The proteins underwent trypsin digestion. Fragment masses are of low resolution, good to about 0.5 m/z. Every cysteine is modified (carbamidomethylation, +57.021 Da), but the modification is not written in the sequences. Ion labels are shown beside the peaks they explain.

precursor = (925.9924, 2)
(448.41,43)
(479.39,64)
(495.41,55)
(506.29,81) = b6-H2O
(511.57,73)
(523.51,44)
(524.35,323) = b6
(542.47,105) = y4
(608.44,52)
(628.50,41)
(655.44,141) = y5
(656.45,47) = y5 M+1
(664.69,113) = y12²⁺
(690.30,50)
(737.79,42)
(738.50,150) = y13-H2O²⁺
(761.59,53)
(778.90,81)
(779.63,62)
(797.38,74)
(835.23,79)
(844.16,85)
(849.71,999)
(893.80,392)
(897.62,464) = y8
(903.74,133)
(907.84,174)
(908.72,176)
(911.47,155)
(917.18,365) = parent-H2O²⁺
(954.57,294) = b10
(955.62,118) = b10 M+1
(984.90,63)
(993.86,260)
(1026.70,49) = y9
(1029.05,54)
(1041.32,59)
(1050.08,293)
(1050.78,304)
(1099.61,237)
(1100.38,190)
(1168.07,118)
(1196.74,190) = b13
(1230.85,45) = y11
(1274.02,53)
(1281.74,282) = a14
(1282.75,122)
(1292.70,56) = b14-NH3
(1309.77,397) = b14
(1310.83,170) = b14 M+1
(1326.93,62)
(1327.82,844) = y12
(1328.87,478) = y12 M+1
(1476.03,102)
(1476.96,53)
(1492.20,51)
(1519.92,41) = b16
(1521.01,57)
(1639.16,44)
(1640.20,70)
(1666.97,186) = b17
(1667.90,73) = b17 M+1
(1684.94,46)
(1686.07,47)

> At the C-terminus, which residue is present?
The residue is arginine (R).

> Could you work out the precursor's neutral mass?
That works out to 1849.970 Da: (m/z − 1.00728) × 2.

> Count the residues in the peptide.
Its length is 18 residues.

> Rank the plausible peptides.
SGGGVR(+10.01)PGFEGGQLPLFR(+10.01)
Probability correct: 99%

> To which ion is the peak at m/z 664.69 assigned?
It is y12²⁺ at m/z 664.69: the last 12 residues (PGFEGGQLPLFR), charge 2+.

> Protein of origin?
Large ribosomal subunit protein uL15 (rplO, A6QJ73), residues 42 to 59.